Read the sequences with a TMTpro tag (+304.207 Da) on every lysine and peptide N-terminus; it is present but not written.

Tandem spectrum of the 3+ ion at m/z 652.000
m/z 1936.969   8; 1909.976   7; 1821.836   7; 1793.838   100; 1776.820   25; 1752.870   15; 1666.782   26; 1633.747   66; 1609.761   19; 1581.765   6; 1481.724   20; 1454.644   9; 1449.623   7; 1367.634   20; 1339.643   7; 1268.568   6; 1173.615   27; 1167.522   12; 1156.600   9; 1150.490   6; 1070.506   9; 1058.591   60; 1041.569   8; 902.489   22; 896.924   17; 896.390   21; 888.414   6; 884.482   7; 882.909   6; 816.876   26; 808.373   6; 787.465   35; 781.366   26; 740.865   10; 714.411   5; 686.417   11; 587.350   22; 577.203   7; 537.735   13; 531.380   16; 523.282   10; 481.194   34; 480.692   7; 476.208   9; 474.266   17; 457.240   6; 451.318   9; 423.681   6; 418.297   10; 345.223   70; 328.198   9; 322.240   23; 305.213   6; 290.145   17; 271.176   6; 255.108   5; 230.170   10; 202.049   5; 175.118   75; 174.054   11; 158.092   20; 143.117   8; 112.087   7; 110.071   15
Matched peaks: 175.12 y1, 345.22 y3, 474.27 y4, 587.35 y5, 686.42 y6, 787.47 y7, 902.49 y8, 1058.59 y9, 1173.62 y10, 523.28 b1, 781.37 b3, 896.39 b4, 1167.52 b6, 1268.57 b7, 1367.63 b8, 740.87 b9^2, 1609.76 b10, 1666.78 b11, 158.09 y1-NH3, 271.18 y2-NH3, 328.20 y3-NH3, 457.24 y4-NH3, 884.48 y8-H2O, 1041.57 y9-NH3, 1156.60 y10-NH3, 1150.49 b6-NH3, 1339.64 a8, 1581.77 a10, 112.09 immonium R-NH3, 305.21 intact tag
Peptide: W(+31.99)EEDRDTVIEGLR
Conf.: 0.90
PTMs: dioxidation on W1 | Elemental formula: C77[13C]7H133N21[15N]2O30 | Monoisotopic mass: 1952.9764 Da | Matched intensity: 52% | Backbone bonds with an ion: 11 of 12 | Taxon: Mus musculus | Measured neutral mass: 1952.978 Da | Residues the ladder does not order: none

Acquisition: The sample is from Mus musculus. Recorded for this sample: strain: C57BL/6J; genotype: wild type; mixed in run: ages 6, 15, 24 and 30 months. Digestion was done with trypsin. The spectra were recorded on Orbitrap Fusion Lumos.